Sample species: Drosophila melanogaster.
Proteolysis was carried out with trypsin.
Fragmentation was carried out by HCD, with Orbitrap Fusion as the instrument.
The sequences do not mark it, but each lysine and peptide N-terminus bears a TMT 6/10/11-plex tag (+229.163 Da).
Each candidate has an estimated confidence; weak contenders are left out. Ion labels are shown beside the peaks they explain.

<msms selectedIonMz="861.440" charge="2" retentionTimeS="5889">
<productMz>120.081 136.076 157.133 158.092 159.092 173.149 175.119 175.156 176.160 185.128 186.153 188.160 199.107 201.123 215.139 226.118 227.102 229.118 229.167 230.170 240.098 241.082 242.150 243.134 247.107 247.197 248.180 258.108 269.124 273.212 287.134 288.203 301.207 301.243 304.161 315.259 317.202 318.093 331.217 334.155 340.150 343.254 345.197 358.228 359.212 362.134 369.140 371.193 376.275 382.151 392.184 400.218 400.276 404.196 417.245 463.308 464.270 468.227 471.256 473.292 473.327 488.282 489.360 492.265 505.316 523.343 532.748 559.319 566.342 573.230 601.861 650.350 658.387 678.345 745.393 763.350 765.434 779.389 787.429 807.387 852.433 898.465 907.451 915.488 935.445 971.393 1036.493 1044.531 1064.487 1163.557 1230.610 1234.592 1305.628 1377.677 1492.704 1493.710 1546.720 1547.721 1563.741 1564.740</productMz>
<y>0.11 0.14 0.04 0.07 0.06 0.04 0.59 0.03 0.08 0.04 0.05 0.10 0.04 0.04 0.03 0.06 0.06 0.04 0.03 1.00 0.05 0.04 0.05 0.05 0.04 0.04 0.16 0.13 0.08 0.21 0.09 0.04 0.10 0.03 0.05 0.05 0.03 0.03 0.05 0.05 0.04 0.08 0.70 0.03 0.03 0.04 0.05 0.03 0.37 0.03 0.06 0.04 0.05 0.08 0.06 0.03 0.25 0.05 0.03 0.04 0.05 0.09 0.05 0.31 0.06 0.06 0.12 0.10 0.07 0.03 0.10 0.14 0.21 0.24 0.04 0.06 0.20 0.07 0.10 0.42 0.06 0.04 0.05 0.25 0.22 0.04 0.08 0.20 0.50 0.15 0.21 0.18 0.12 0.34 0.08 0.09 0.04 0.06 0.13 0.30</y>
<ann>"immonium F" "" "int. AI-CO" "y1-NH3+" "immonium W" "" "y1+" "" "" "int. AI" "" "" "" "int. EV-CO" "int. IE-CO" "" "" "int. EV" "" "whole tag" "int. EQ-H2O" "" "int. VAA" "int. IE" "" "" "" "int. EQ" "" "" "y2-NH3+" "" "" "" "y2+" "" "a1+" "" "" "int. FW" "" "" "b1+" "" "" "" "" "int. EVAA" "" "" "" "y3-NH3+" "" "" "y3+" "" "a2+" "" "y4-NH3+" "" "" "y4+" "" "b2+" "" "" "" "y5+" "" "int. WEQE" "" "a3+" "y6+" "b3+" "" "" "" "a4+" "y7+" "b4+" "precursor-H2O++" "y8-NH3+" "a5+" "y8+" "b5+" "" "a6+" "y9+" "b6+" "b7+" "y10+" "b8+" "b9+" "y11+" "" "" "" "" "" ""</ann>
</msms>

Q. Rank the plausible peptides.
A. DFWEQEVAAIER, 0.99

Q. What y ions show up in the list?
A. y1, y2, y3, y4, y5, y6, y7, y8, y9, y10 and y11.

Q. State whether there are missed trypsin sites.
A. Count: 0.

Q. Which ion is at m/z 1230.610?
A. The peak at m/z 1230.610 is y10+: the last 10 residues (WEQEVAAIER), charge 1+.

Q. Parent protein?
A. Phosphoenolpyruvate carboxykinase [GTP] (Pepck2, Q7JXB5), residues 599 to 610.